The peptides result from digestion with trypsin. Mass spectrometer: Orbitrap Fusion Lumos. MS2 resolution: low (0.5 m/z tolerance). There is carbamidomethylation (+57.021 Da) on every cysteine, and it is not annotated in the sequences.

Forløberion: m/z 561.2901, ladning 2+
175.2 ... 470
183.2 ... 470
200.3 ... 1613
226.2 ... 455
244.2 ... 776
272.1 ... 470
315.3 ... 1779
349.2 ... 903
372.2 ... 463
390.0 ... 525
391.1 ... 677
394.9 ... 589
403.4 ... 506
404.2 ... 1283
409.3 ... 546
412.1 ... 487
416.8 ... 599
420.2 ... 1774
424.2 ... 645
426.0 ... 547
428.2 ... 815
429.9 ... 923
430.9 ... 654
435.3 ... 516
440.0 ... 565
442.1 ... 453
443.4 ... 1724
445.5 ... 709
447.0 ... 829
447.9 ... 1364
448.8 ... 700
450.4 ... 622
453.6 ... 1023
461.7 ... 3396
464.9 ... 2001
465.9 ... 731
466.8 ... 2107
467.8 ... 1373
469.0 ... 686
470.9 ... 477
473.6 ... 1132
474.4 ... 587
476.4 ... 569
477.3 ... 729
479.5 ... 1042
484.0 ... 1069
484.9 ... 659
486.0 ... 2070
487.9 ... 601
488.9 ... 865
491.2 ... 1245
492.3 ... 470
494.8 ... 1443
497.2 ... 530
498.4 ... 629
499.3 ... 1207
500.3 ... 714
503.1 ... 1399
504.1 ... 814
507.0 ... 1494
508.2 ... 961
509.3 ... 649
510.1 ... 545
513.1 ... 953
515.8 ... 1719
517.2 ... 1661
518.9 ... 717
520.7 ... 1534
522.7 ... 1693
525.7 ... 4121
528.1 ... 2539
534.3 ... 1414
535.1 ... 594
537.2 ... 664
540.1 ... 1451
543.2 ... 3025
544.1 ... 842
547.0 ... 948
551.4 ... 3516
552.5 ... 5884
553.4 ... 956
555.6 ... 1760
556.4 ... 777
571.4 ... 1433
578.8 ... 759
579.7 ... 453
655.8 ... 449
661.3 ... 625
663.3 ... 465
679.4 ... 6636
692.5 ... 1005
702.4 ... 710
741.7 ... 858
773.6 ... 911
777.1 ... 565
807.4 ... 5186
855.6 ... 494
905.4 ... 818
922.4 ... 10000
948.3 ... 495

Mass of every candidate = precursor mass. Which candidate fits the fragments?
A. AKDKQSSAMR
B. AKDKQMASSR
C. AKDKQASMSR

It's B: AKDKQMASSR.

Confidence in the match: high
Assignments:
- 175.2: y1
- 183.2: b2-NH3
- 200.3: b2
- 244.2: y2-H2O
- 315.3: b3
- 349.2: y3
- 420.2: y4
- 443.4: b4
- 461.7: y8++
- 525.7: y9++
- 551.4: y5
- 552.5: parent-H2O++
- 571.4: b5
- 679.4: y6
- 702.4: b6
- 773.6: b7
- 807.4: y7
- 922.4: y8